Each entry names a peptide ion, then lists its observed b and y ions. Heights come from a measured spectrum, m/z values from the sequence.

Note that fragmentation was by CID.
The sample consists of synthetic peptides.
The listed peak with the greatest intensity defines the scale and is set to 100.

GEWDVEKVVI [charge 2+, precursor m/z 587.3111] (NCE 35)
187.071: 1 "b2"
231.170: 12 "y2"
294.192: 1 "y5^2+"
330.239: 1 "y3"
373.151: 1 "b3"
401.239: 2 "y7^2+"
422.695: 2 "b7^2+"
458.334: 14 "y4"
472.230: 25 "b8^2+"
488.178: 2 "b4"
494.279: 8 "y8^2+"
521.764: 100 "b9^2+"
558.800: 1 "y9^2+"
587.246: 1 "b5"
686.445: 2 "y6"
716.289: 3 "b6"
801.472: 2 "y7"
844.384: 4 "b7"
943.452: 46 "b8"
987.551: 1 "y8"
1042.520: 36 "b9"

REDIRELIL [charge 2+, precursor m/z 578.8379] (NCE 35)
245.186: 2 "y2"
286.151: 5 "b2"
335.685: 6 "b5^2+"
358.270: 1 "y3"
378.753: 1 "y6^2+"
400.206: 16 "b6^2+"
401.178: 96 "b3"
456.749: 28 "b7^2+"
487.313: 1 "y4"
500.787: 1 "y8^2+"
513.291: 34 "b8^2+"
514.262: 20 "b4"
643.414: 6 "y5"
670.363: 1 "b5"
756.498: 100 "y6"
799.406: 1 "b6"
871.525: 6 "y7"
912.490: 1 "b7"
1000.567: 4 "y8"
1025.574: 1 "b8"

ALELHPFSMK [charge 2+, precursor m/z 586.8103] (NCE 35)
185.128: 13 "b2"
278.153: 2 "y2"
282.661: 1 "b5^2+"
305.157: 1 "y5^2+"
314.171: 21 "b3"
331.187: 1 "b6^2+"
365.185: 9 "y3"
373.686: 6 "y6^2+"
404.721: 1 "b7^2+"
427.255: 8 "b4"
430.228: 23 "y7^2+"
448.237: 1 "b8^2+"
494.750: 37 "y8^2+"
512.254: 11 "y4"
551.292: 21 "y9^2+"
564.314: 61 "b5"
609.307: 100 "y5"
661.367: 2 "b6"
746.365: 70 "y6"
808.435: 8 "b7"
859.449: 40 "y7"
895.467: 5 "b8"
988.492: 35 "y8"
1026.508: 11 "b9"
1101.576: 1 "y9"

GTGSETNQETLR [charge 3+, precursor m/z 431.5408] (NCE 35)
159.076: 45 "b2"
175.119: 9 "y1"
195.129: 4 "y3^2+"
216.098: 2 "b3"
259.650: 5 "y4^2+"
288.203: 13 "y2"
303.130: 8 "b4"
323.680: 32 "y5^2+"
380.701: 8 "y6^2+"
389.251: 100 "y3"
432.173: 3 "b5"
495.746: 12 "y8^2+"
518.293: 77 "y4"
533.220: 8 "b6"
539.262: 3 "y9^2+"
567.773: 33 "y10^2+"
618.297: 1 "y11^2+"
646.352: 14 "y5"
647.263: 12 "b7"
775.322: 1 "b8"
904.364: 1 "b9"

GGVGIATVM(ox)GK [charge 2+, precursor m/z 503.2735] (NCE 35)
147.113: 1 "y1"
204.134: 3 "y2"
214.119: 4 "b3"
271.140: 9 "b4"
276.147: 1 "y5^2+"
311.665: 1 "y6^2+"
351.170: 8 "y3"
368.207: 1 "y7^2+"
384.224: 44 "b5"
396.718: 2 "y8^2+"
446.252: 11 "y9^2+"
450.238: 13 "y4"
455.261: 20 "b6"
474.763: 1 "y10^2+"
551.286: 35 "y5"
556.309: 6 "b7"
622.323: 100 "y6"
655.377: 3 "b8"
735.407: 11 "y7"
792.428: 28 "y8"
802.413: 5 "b9"
859.434: 1 "b10"
891.497: 1 "y9"